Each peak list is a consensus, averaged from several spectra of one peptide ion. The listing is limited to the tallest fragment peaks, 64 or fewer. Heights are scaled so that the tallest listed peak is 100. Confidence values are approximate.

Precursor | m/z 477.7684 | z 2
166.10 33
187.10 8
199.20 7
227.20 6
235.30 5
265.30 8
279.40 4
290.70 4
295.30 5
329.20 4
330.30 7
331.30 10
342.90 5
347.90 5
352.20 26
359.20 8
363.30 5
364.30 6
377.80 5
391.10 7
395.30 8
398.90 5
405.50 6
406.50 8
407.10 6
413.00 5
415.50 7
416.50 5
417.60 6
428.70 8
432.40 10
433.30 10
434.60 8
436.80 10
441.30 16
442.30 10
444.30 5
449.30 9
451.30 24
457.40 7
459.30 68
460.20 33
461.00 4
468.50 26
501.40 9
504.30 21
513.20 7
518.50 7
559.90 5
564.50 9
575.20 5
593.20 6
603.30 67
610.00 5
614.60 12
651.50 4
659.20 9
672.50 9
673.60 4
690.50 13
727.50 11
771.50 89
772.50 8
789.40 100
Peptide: NLYIVSVF
Confidence: 0.99
Lower-ranked matches: -
Calculated mass: 953.5222 Da
Matched intensity: 50%
Backbone bonds with an ion: 6 of 7
Interpreted peaks:
* 166.10 = y1
* 265.30 = y2
* 352.20 = y3
* 451.30 = y4
* 564.50 = y5
* 727.50 = y6
* 391.10 = b3
* 504.30 = b4
* 603.30 = b5
* 690.50 = b6
* 789.40 = b7
* 433.30 = y4-H2O
* 672.50 = b6-H2O
* 771.50 = b7-H2O
* 363.30 = a3
* 673.60 = b6-H2O 13C

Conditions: The sample was prepared from Schizosaccharomyces pombe. Fragmentation | CID. MS2 resolution: low (0.5 m/z tolerance).